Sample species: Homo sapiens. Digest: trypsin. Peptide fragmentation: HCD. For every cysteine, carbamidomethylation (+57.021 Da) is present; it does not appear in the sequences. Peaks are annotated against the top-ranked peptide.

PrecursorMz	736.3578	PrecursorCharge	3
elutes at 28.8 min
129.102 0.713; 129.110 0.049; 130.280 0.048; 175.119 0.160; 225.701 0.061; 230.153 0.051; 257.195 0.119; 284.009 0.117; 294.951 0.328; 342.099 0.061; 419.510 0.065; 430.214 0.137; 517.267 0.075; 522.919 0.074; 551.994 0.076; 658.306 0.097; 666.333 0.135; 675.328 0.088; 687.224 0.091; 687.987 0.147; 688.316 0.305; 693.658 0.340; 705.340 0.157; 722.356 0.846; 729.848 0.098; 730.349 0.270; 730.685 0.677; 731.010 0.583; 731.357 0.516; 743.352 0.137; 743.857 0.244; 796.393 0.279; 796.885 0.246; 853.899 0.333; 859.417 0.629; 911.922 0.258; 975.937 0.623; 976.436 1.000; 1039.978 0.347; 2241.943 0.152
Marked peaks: 175.119 (y1+ +R), 722.356 (y5+), 859.417 (y6+ +H), 430.214 (y6++), 796.393 (y12++), 853.899 (y13++ +D), 975.937 (y15++ +ED), 1039.978 (y16++ +K), 693.658 (y16+++), 257.195 (b2+ +KK), 129.102 (b2++), 743.352 (b12++), 705.340 (y5-NH3+), 730.349 (precursor-H2O+++), 730.685 (precursor-NH3+++), 743.857 (b12++ isotope), 976.436 (y15++ isotope)
Match: KKEDDMETKKDHPYTWR, 0.90
Modifications: none
Formula: C96H147N27O31S
Calculated mass: 2206.0477 Da
Matched intensity: 65%
Cleavages seen: 7 of 16
Protein's organism: Homo sapiens